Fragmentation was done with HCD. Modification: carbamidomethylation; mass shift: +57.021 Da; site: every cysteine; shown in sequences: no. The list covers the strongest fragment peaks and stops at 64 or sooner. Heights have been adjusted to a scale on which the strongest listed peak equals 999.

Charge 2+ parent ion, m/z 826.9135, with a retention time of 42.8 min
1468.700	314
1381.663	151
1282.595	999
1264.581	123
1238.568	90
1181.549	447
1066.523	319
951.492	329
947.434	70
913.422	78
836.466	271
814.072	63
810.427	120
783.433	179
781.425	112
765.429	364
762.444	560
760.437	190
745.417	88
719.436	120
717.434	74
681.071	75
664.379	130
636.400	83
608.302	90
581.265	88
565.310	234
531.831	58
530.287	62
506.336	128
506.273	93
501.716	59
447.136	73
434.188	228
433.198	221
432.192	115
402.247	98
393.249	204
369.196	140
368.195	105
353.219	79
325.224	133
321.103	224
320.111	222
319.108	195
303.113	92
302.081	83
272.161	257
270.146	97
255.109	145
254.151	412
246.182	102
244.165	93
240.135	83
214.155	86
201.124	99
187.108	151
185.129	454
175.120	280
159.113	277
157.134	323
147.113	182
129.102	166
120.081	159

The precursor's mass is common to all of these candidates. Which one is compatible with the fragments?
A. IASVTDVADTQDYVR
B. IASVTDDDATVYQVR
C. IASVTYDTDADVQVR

The answer is B, IASVTDDDATVYQVR. Matched fragment ions of the b and y series: 8 for A, 14 for B and 8 for C.

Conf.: confident, 99%
Assigned peaks:
* 157.13 = a2
* 159.11 = internal SV-CO
* 175.12 = y1
* 185.13 = b2
* 187.11 = internal SV
* 201.12 = internal VT
* 244.17 = a3
* 254.15 = b3-H2O
* 272.16 = b3
* 353.22 = b4-H2O
* 402.25 = y3
* 447.14 = internal TDDD
* 565.31 = y4
* 664.38 = y5
* 765.43 = y6
* 836.47 = y7
* 951.49 = y8
* 1066.52 = y9
* 1181.55 = y10
* 1264.58 = y11-H2O
* 1282.60 = y11
* 1381.66 = y12
* 1468.70 = y13